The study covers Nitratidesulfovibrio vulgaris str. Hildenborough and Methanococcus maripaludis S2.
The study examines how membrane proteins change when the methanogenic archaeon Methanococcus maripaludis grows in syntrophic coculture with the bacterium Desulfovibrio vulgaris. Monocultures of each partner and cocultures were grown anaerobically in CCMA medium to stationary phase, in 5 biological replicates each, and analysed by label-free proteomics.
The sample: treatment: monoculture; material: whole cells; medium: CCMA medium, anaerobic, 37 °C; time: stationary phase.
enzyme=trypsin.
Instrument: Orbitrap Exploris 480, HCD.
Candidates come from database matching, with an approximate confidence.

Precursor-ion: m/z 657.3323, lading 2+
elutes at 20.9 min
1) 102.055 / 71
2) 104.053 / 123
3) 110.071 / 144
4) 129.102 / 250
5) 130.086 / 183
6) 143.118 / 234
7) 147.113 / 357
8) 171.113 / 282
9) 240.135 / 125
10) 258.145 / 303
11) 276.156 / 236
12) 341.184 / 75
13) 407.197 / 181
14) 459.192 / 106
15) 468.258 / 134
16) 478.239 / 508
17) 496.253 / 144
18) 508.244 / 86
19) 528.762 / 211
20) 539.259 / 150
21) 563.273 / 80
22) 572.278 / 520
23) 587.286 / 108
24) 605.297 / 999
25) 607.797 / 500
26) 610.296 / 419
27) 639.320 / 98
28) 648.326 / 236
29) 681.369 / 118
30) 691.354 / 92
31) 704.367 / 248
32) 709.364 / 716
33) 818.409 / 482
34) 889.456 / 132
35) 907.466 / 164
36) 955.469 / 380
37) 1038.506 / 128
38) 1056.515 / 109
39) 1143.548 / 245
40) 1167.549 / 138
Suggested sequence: VASTHNVPTMEK - 0.99
Modifications: none
Chemical formula: C55H92N16O19S
Precursor mass error: +4.2 ppm
Explained intensity: 97%
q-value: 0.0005
From protein: F420-non-reducing hydrogenase subunit alpha (vhuA, Q6LWL5)
Residues: 396-407
Protein's organism: Methanococcus maripaludis
Observed mass: 1312.650 Da
Fragment annotation:
mz,ion
102.06,imm. E
104.05,imm. M
110.07,imm. H
129.10,y1-H2O
130.09,y1-NH3
143.12,a2
147.11,y1
171.11,b2
240.14,b3-H2O
258.15,b3
276.16,y2
341.18,b4-H2O
407.20,y3
459.19,internal-PTME
468.26,a5
478.24,y8++
496.25,b5
508.24,y4
528.76,y9++
563.27,y10-H2O++
572.28,y10++
587.29,y5-H2O
605.30,y5
607.80,y11++
610.30,b6
648.33,precursor-H2O++
681.37,a7
691.35,b7-H2O
704.37,y6
709.36,b7
818.41,y7
889.46,b9-H2O
907.47,b9
955.47,y8
1038.51,b10
1056.52,y9
1143.55,y10
1167.55,b11